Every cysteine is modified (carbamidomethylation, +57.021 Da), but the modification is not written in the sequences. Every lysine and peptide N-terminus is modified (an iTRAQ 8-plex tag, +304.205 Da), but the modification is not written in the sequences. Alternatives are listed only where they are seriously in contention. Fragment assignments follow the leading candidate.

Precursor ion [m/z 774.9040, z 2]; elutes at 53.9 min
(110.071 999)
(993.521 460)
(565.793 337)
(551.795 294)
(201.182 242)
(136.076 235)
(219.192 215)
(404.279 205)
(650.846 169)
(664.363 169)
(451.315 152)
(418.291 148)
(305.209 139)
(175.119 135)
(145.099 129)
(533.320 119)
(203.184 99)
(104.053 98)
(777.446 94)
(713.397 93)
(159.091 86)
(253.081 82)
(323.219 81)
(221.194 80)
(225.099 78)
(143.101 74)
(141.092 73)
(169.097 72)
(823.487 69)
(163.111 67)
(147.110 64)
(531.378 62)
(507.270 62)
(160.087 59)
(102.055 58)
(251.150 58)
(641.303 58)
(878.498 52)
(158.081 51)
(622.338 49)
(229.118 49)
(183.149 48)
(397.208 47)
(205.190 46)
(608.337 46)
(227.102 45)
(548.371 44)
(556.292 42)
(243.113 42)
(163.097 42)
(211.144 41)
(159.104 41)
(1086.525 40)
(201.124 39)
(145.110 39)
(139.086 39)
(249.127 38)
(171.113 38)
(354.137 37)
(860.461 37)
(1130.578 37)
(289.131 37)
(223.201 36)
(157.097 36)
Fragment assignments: {"y(2)": 249.127, "y(5)": 556.292, "b(1)": 404.279, "b(2)": 533.320, "b(3)": 664.363, "b(4)": 777.446, "b(5)": 878.498, "b(6)": 993.521, "b(7)": 1130.578, "b(7)++": 565.793, "b(8)++": 622.338, "b(9)++": 650.846, "IG internal": 171.113, "HI internal": 251.150, "TDH internal": 354.137, "imm(E)": 102.055, "imm(M)": 104.053, "imm(H)": 110.071}
Proposed sequence: VEMITDHIGMV
Estimated probability: 99%
Modifications: only the fixed ones; Molecular formula: C60[13C]7H113N16[15N]O20S2; Monoisotopic mass: 1547.7994 Da; Error: -3.9 ppm; Explained intensity: 45%; Protein's organism: Penaeus vannamei; Precursor neutral mass: 1547.793 Da; Peptide ends: one end was not made by the enzyme; Order taken from the database: M10-V11

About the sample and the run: This sample is of Penaeus vannamei origin. Sample details: material: hepatopancreas; treatment: white spot syndrome virus infection; time: 12 h post infection. The proteins were cleaved with trypsin. Run on Q Exactive HF.